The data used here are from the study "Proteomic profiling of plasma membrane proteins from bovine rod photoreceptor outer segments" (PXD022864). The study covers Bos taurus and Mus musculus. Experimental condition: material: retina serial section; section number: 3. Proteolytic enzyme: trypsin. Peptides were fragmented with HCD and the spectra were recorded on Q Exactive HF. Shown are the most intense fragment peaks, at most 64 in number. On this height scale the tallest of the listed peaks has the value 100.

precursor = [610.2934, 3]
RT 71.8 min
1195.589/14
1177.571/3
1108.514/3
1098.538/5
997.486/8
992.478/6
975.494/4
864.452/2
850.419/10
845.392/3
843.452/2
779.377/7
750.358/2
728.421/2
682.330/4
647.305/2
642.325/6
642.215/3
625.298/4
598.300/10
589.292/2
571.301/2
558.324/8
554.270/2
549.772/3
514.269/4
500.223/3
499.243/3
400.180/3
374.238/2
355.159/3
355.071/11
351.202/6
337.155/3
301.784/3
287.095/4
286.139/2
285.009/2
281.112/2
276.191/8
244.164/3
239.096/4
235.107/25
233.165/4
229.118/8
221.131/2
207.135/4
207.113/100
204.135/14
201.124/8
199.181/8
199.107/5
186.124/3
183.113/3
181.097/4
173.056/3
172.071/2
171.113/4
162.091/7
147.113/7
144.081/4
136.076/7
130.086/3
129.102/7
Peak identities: 147.113 y1+ | 204.135 y2+ | 351.202 y3+ | 514.269 y4+ | 642.325 y5+ | 779.377 y6+ | 850.419 y7+ | 997.486 y8+ | 499.243 y8++ | 1098.538 y9+ | 549.772 y9++ | 1195.589 y10+ | 598.300 y10++ | 235.107 b2+ | 129.102 y1-H2O+ | 130.086 y1-NH3+ | 186.124 y2-H2O+ | 625.298 y5-NH3+ | 1177.571 y10-H2O+ | 589.292 y10-H2O++ | 207.113 a2+ | 171.113 PT-CO internal | 172.071 GN internal | 173.056 DG internal | 181.097 PT-H2O internal | 199.107 PT internal | 201.124 LD-CO internal | 229.118 LD internal | 286.139 LDG internal | 400.180 LDGN internal | 500.223 AHQY internal | 554.270 PTFAH internal | 682.330 PTFAHQ internal | 136.076 imm Y
Candidate: SFLDGNPTFAHQYFGK (confidence 0.99)
Mods: none
Chemical formula: C86H117N21O24
Calculated monoisotopic mass: 1827.8580 Da
Precursor mass error: +0.2 ppm
Explained intensity: 72%
Bond coverage: 11 of 15
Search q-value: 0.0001
Order taken from the database: S1-F2, L3-N6